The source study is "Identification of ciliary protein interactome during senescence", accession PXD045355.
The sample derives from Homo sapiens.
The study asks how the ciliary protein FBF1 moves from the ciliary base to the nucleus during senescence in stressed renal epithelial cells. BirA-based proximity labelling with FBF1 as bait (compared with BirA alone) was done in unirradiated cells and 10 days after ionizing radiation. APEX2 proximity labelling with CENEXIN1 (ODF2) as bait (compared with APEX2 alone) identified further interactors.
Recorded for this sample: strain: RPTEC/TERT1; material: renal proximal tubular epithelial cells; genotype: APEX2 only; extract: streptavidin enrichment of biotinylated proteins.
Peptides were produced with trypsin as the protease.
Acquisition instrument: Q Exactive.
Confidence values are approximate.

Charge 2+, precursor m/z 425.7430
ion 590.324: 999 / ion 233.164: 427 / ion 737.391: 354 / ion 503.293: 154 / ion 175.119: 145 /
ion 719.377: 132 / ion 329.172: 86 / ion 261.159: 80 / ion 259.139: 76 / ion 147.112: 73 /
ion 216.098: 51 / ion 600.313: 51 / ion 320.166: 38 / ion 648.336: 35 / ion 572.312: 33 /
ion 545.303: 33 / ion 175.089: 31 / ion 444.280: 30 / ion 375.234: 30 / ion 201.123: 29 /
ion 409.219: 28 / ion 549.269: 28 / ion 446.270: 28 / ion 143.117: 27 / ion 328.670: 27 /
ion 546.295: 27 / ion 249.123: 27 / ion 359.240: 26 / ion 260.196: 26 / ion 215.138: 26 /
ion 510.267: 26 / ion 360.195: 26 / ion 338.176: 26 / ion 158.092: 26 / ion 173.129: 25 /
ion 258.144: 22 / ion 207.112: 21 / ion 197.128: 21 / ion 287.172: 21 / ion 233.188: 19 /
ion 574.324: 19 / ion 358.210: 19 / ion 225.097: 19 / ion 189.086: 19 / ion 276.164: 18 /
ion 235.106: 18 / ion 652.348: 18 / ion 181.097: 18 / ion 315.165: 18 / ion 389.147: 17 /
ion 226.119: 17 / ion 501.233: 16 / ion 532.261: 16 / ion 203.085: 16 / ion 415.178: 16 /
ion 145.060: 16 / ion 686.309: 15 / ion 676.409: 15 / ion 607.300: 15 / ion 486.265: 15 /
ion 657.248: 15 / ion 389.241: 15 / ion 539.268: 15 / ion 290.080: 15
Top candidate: IFSGAVTR, 99%
Monoisotopic mass: 849.4709 Da
Share of listed intensity explained: 72%
Backbone bonds with an ion: 7 of 7
Measured neutral mass: 849.471 Da
Peak identities:
- int. SG, 145.060
- y(1)-NH3, 158.092
- int. VT-CO, 173.129
- y(1), 175.119
- int. VT, 201.123
- int. FS-CO, 207.112
- int. SGA, 216.098
- a(2), 233.164
- int. FS, 235.106
- y(2)-NH3, 259.139
- b(2), 261.159
- y(2), 276.164
- int. SGAV, 315.165
- y(3)-NH3, 358.210
- y(7)-H2O++, 360.195
- y(3), 375.234
- y(4), 446.270
- y(5)-NH3, 486.265
- y(5), 503.293
- y(6)-H2O, 572.312
- y(6), 590.324
- y(7)-H2O, 719.377
- y(7), 737.391